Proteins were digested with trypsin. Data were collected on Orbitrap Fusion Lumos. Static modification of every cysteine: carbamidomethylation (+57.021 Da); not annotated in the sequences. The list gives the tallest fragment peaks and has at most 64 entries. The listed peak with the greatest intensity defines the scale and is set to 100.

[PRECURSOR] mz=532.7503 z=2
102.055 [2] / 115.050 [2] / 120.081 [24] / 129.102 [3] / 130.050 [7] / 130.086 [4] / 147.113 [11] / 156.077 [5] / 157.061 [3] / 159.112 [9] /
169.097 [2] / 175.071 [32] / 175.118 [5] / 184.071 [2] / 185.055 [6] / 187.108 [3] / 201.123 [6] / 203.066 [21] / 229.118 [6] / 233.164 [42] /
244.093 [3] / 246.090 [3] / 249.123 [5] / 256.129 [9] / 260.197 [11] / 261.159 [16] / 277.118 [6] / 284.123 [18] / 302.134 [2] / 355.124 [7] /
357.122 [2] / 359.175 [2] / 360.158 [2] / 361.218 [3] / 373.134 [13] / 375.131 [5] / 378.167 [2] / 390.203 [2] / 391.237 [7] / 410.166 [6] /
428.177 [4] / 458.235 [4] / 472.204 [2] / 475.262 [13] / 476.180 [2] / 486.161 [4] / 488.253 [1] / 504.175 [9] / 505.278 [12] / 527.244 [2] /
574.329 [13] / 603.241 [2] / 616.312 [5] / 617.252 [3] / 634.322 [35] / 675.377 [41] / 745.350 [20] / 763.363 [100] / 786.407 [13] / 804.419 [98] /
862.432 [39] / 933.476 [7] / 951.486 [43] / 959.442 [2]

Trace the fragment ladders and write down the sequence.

The precursor ion at m/z 532.7503 carries charge 2+, so its neutral mass is 1063.486 Da.

y series, reading in from the C-terminus, initial value water plus a proton (19.018):
y1 147.113: +128.095 = K
y2 260.197: +113.084 = L/I
y3 391.237: +131.040 = M
y4 505.278: +114.041 = N
y5 634.322: +129.044 = E
y6 763.363: +129.041 = E
y7 862.432: +99.069 = V
From the last y ion to the whole peptide (MH+): 202.06 = maybe A + M, or D + S; order not shown

The b-ion series, read from the N-terminus, with a start of 1.007 (one proton):
b2 203.066: +202.059 = maybe A + M, or D + S; order not shown
b3 302.134: +99.068 = V

From these steps alone: <gap 202.059>VEENMLK. Leu and Ile weigh the same, so both are written L.

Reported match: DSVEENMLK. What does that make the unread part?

Gap 202.059 -> DS (202.059)
The peptide's calculated mass is 1063.486 Da.

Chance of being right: 0.99
Identified fragments: {"imm E": 102.055, "y1-H2O+": 129.102, "y1-NH3+": 130.086, "y1+": 147.113, "internal-SV-CO": 159.112, "internal-SV-H2O": 169.097, "a2+": 175.071, "b2-H2O+": 185.055, "internal-SV": 187.108, "internal-VE-CO": 201.123, "b2+": 203.066, "internal-VE": 229.118, "internal-EN": 244.093, "internal-NM": 246.090, "y2+": 260.197, "b3-H2O+": 284.123, "b3+": 302.134, "internal-EEN-H2O": 355.124, "internal-ENM-H2O": 357.122, "internal-NML": 359.175, "internal-EEN": 373.134, "internal-ENM": 375.131, "y3+": 391.237, "internal-VEEN": 472.204, "y4-NH3+": 488.253, "internal-EENM": 504.175, "y4+": 505.278, "y5-H2O+": 616.312, "y5+": 634.322, "y6-H2O+": 745.350, "y6+": 763.363, "y7+": 862.432}